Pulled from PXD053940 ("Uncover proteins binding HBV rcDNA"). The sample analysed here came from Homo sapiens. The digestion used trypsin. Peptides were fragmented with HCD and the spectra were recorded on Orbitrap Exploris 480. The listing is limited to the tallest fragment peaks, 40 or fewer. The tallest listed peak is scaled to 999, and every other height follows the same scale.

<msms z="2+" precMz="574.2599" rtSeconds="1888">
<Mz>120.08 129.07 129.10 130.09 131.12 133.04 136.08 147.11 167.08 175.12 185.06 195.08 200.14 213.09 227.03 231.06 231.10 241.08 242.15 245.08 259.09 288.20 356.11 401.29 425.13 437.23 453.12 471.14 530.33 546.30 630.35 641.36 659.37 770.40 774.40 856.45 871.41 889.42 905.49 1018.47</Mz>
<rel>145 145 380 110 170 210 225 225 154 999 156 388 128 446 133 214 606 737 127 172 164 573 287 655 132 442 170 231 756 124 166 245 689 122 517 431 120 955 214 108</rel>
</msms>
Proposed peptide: EEDDEELLR [99%]
Modifications: none | Formula: C46H74N12O22 | Monoisotopic mass: 1146.5041 Da | Mass error: +1.0 ppm | Intensity explained: 62% | Cleavages seen: 8 of 8 | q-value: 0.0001 | Source protein: Actin-binding LIM protein 1 (ABLIM1, O14639) | Position in protein: 590-598 | Species: Homo sapiens | Residues whose order the peaks leave open: none
Interpreted peaks: y1 175.12, int. DD 231.06, a2 231.10, b2-H2O 241.08, int. ED 245.08, b2 259.09, y2 288.20, b3-H2O 356.11, y3 401.29, b4-H2O 471.14, y4 530.33, y5-H2O 641.36, y5 659.37, y6 774.40, y7-H2O 871.41, y7 889.42, y8 1018.47